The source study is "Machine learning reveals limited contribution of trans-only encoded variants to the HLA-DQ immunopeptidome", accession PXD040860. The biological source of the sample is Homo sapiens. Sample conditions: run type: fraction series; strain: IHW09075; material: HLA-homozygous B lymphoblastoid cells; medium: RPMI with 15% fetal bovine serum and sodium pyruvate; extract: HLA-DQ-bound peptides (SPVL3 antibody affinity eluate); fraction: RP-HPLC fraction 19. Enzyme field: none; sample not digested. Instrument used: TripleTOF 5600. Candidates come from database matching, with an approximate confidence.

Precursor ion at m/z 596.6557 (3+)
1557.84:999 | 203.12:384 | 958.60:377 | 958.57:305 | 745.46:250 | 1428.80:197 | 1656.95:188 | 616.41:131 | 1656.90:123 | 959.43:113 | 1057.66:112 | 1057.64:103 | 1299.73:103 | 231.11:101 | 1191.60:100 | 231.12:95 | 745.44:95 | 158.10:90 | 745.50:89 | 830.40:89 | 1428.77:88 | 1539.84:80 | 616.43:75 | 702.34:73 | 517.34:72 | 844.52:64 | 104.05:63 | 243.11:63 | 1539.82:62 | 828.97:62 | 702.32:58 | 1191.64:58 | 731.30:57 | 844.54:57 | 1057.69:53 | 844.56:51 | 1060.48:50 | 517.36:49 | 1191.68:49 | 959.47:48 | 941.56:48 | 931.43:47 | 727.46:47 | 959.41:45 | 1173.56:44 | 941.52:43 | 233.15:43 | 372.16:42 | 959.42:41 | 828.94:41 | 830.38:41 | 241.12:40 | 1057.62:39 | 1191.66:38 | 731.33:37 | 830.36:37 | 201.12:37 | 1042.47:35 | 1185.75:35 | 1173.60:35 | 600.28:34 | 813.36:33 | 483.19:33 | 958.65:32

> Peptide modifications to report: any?
No, there is none to report.

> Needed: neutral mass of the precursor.
Subtract 1.00728 from the m/z and multiply the result by 3: 1786.945 Da.

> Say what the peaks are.
517.34 = y4, 616.41 = y5, 745.46 = y6, 844.52 = y7, 958.57 = y8, 1057.64 = y9, 1299.73 = y11, 1428.77 = y12, 1557.84 = y13, 1656.90 = y14, 828.94 = y14^2+, 231.12 = b2, 731.30 = b6, 830.38 = b7, 727.46 = y6-H2O, 941.56 = y8-NH3, 1539.82 = y13-H2O, 813.36 = b7-NH3, 203.12 = a2, 201.12 = internal VT, 243.11 = internal NQ, 372.16 = internal ENQ, 104.05 = imm. M

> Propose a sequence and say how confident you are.
- MVEENQVNVEVTRIK, 0.99

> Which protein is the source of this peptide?
Desmoglein-2 (DSG2, Q14126), residues 280 to 294.

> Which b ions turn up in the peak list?
b2, b6 and b7.

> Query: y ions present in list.
y4, y5, y6, y7, y8, y9, y11, y12, y13 and y14.

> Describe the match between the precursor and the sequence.
Computed m/z 596.6489, giving +11.5 ppm error.